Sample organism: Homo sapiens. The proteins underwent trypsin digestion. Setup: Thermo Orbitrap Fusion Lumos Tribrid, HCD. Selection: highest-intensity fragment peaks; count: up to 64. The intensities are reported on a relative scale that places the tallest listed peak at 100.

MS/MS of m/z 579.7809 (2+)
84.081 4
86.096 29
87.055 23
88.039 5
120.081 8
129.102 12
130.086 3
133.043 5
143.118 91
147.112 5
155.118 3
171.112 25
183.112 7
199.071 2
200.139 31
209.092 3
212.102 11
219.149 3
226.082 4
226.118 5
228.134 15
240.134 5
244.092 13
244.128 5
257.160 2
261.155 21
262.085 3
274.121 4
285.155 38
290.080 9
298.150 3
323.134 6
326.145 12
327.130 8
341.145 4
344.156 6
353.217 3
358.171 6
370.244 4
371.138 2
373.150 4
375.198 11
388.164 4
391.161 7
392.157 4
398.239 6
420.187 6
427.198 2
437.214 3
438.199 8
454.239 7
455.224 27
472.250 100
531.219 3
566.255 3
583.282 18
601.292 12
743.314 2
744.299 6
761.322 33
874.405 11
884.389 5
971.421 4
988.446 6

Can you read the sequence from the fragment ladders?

The precursor, m/z 579.7809 with charge state 2+, has neutral mass 1157.547 Da.

y series | from C-terminus | start H2O + H+ (19.018):
y1 147.112: +128.094 = K
y2 261.155: +114.043 = N
y3 375.198: +114.043 = N
y4 472.250: +97.052 = P
y5 601.292: +129.042 = E
y6 761.322: +160.030 = C(+57.02)
y7 874.405: +113.083 = L/I
y8 988.446: +114.041 = N
Last y ion to whole peptide (MH+): 170.11 = a gap consistent with A + V, or G + L/I

The b ladder begins at 1.007 (a proton) and is read from the N-terminus:
b2 171.112: +170.105 = a gap consistent with A + V, or G + L/I
b3 285.155: +114.043 = N
b4 398.239: +113.084 = L/I

The steps fix <gap 170.105>NLC[Carbamidomethyl]EPNNK, where a mass stands for residues that they leave open. L is written for L/I.

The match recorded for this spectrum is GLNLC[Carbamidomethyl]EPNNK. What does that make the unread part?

170.105 = GL (calculated 170.106)
The whole peptide comes to 1157.550 Da, against 1157.547 measured.

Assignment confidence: 0.99
Assigned peaks: {"84.081": "Imm-K-NH3", "86.096": "Imm-L/I", "87.055": "Imm-N", "129.102": "y1-H2O", "130.086": "y1-NH3", "133.043": "Imm-C(cam)", "143.118": "a2", "147.112": "y1", "171.112": "b2", "200.139": "internal LN-CO", "212.102": "internal PN", "228.134": "internal LN", "244.128": "y2-NH3", "257.160": "a3", "261.155": "y2", "262.085": "internal C[Carbamidomethyl]E-CO", "274.121": "internal LC[Carbamidomethyl]", "285.155": "b3", "290.080": "internal C[Carbamidomethyl]E", "323.134": "internal EPN-H2O", "326.145": "internal PNN", "341.145": "internal EPN", "358.171": "y3-NH3", "370.244": "a4", "375.198": "y3", "388.164": "internal NLC[Carbamidomethyl]", "398.239": "b4", "454.239": "y4-H2O", "455.224": "y4-NH3", "472.250": "y4", "583.282": "y5-H2O", "601.292": "y5", "743.314": "y6-H2O", "744.299": "y6-NH3", "761.322": "y6", "874.405": "y7", "971.421": "y8-NH3", "988.446": "y8"}